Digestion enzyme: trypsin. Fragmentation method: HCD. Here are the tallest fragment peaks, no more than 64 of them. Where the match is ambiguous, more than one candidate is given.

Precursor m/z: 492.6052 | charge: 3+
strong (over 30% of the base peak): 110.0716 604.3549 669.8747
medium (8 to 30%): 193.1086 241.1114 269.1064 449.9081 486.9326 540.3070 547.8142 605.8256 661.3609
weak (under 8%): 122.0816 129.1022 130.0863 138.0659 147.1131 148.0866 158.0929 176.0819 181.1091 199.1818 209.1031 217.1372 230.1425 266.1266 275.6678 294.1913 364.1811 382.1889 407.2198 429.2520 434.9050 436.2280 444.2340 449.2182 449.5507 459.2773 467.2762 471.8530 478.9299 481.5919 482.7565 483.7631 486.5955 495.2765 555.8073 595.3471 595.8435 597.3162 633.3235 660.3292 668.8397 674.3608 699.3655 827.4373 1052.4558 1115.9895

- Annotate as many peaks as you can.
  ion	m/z
immonium H	110.0716
y10++	669.8747
y9++	604.3549
b2	269.1064
y10-NH3++	661.3609
y8++	547.8142
a2	241.1114
precursor-NH3+++	486.9326
y1-H2O	129.1022
y9-NH3++	595.8435
y4++	294.1913
b4	495.2765
b3-H2O	364.1811
b3	382.1889
y9-H2O++	595.3471
y1	147.1131
y1-NH3	130.0863
y7-NH3++	482.7565
internal-HQ	266.1266

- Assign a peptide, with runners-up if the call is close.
  HMIIHQERRQK (confidence 99%)

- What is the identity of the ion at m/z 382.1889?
  At m/z 382.1889: b3, corresponding to the first 3 residues (HMI), charge 1+.

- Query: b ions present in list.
  b2, b3 and b4.

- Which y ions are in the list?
  y1, y4, y8, y9 and y10.

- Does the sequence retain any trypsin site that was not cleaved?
  2 left uncut: after R8 and R9.